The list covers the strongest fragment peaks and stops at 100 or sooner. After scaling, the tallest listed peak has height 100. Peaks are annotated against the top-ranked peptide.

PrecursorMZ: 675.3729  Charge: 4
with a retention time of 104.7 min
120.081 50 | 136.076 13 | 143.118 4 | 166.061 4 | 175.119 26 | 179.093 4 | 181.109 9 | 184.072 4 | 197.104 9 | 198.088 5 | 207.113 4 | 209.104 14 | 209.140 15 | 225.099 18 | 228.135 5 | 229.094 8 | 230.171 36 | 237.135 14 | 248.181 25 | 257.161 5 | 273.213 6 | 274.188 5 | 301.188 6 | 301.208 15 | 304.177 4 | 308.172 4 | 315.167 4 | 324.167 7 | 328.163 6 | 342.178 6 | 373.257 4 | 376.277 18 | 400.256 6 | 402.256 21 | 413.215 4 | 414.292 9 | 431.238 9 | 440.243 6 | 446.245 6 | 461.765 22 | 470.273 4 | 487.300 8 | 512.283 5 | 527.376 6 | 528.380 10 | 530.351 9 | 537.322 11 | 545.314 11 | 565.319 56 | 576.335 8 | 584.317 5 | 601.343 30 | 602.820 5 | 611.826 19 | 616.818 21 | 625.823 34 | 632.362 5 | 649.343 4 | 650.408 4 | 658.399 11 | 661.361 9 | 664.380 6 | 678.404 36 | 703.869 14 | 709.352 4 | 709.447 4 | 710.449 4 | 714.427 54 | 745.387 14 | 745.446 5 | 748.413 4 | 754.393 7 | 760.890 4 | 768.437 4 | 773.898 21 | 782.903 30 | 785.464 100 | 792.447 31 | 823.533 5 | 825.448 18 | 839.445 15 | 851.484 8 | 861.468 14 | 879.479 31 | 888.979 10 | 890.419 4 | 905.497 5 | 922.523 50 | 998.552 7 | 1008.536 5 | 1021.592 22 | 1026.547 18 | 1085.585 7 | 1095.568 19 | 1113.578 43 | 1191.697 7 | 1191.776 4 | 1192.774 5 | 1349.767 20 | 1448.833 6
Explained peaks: 175.119 y1 +R, 274.188 y2 +V, 373.257 y3 +V, 487.300 y4 +N, 601.343 y5 +N, 714.427 y6 +I, 785.464 y7 +A, 922.523 y8 +H, 461.765 y8^2+, 1021.592 y9 +V, 1191.697 y11 +GI, 1349.767 y13 +GT, 1448.833 y14 +V, 301.208 b1 +[TMT6plex]-A, 402.256 b2 +T, 565.319 b3 +Y, 678.404 b4 +L, 792.447 b5 +N, 879.479 b6 +S, 1026.547 b7 +F, 1113.578 b8 +S, 625.823 b9^2+ +H, 703.869 b11^2+ +VG, 754.393 b12^2+ +T, 782.903 b13^2+ +G, 839.445 b14^2+ +I, 888.979 b15^2+ +V, 257.161 y2-NH3, 470.273 y4-NH3, 584.317 y5-NH3, 768.437 y7-NH3, 905.497 y8-NH3, 861.468 b6-H2O, 1008.536 b7-H2O, 1095.568 b8-H2O, 616.818 b9-H2O^2+, 745.387 b12-H2O^2+, 773.898 b13-H2O^2+, 273.213 a1, 537.322 a3, 650.408 a4, 851.484 a6, 998.552 a7, 1085.585 a8, 181.109 int(HA-CO), 197.104 int(SH-CO), 209.104 int(HA), 209.140 int(HV-CO), 225.099 int(SH), 228.135 int(LN), 229.094 int(NN), 237.135 int(HV), 308.172 int(VHA), 315.167 int(LNS), 324.167 int(SHV), 328.163 int(NNV), 342.178 int(INN), 413.215 int(AINN), 120.081 imm F, 136.076 imm Y, 230.171 cleaved tag
Call: [TMT6plex]-ATYLNSFSHVGTGIVHAINNVVR, 99%
Mods: a TMT 6/10/11-plex tag on the N-terminus | Calculated mass: 2697.4554 Da | Cleavages seen: 22 of 22 | Source protein: Collagen alpha-2(VI) chain (Col6a2, Q02788) | Taxon: Mus musculus | Stretches of unproven order: none

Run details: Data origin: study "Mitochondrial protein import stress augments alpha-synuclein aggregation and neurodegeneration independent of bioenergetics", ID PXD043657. Species of origin: Mus musculus. Experimental condition: material: spinal cord, Triton X-100 insoluble fraction; extract: 0.5% Triton X-100 insoluble fraction. Protein cleavage by trypsin. Spectra from Orbitrap Fusion Lumos.